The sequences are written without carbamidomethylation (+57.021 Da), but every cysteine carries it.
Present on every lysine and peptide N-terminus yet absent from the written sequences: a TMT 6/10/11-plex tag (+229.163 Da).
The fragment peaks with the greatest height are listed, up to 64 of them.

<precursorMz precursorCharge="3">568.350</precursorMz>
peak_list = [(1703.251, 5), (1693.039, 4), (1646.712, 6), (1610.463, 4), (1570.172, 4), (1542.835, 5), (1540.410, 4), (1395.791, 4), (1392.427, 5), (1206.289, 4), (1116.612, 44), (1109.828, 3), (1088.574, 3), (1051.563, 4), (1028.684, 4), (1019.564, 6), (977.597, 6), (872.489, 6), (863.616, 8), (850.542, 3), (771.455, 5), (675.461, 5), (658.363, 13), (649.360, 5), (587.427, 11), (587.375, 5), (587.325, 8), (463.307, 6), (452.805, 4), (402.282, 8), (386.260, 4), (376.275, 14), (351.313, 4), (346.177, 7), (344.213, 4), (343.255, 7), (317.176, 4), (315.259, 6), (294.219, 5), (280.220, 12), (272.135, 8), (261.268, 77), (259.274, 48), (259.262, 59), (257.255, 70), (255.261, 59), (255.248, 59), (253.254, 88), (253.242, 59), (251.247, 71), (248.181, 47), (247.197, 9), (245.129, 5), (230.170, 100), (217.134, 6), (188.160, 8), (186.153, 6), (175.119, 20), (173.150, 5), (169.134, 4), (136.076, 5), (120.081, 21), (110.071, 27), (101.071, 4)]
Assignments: 101.07 [Imm-Q], 120.08 [Imm-F], 175.12 [y1], 230.17 [cleaved tag], 272.14 [y2-NH3], 294.22 [b1++], 587.33 [y5], 587.38 [b7++], 587.43 [b1], 658.36 [y6], 771.46 [y7], 872.49 [y8], 1019.56 [y9], 1116.61 [y10]
Possible peptides:
#1 KPFTIAGQLNR	90%
Mods: only the fixed ones
Chemical formula: C72[13C]8H133N19[15N]2O19
Matched intensity: 23%
Bonds covered: 8 of 10
Observed mass: 1702.028 Da
Order not fixed by the main ion series: Q8-N10

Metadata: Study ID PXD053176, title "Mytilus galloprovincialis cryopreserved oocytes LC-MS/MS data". Source species: Mytilus galloprovincialis. Conditions of this sample: material: oocytes; multiplexed conditions: seawater control, DMSO 1.5 M, ethylene glycol 1.5 M, each cryoprotectant with flash freezing or monitored slow freezing; fraction: 8. Proteolytic enzyme: trypsin. Analysis was carried out on LTQ Orbitrap Elite.